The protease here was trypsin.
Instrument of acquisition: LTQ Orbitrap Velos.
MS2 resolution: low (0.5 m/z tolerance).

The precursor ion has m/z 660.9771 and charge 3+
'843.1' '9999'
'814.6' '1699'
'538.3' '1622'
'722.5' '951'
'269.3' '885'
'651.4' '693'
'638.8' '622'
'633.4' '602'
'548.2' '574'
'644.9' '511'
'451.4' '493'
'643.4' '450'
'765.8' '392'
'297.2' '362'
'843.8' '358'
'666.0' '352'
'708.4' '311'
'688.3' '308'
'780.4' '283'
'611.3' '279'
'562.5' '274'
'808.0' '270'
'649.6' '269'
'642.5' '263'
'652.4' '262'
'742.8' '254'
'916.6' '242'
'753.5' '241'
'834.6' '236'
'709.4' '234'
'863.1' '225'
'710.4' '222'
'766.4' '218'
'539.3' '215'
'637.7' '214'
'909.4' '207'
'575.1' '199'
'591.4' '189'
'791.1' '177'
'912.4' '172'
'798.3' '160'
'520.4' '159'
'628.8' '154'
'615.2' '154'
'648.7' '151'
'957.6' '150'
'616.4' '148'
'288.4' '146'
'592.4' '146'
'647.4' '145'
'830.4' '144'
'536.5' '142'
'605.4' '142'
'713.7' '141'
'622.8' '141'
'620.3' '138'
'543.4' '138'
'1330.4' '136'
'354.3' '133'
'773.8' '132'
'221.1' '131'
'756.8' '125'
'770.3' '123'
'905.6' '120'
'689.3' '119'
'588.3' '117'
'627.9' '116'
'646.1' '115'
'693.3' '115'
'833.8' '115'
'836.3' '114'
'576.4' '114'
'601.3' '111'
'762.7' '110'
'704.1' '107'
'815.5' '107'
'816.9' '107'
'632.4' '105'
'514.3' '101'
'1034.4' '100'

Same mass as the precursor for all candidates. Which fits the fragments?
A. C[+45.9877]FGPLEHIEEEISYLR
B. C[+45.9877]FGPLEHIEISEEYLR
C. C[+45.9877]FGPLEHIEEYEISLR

A - C[+45.9877]FGPLEHIEEEISYLR. The counts of b and y ions that match are 23 for A, 15 for B and 17 for C.

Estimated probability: 99%
Fragment matches:
  269.3 a2
  297.2 b2
  451.4 y3
  538.3 y4
  539.3 y4+i
  633.4 y5-H2O
  644.9 y10²⁺
  651.4 y5
  652.4 y5+i
  666.0 b11²⁺
  722.5 b12²⁺
  780.4 y6
  814.6 y13²⁺
  843.1 y14²⁺
  909.4 y7
  916.6 y15²⁺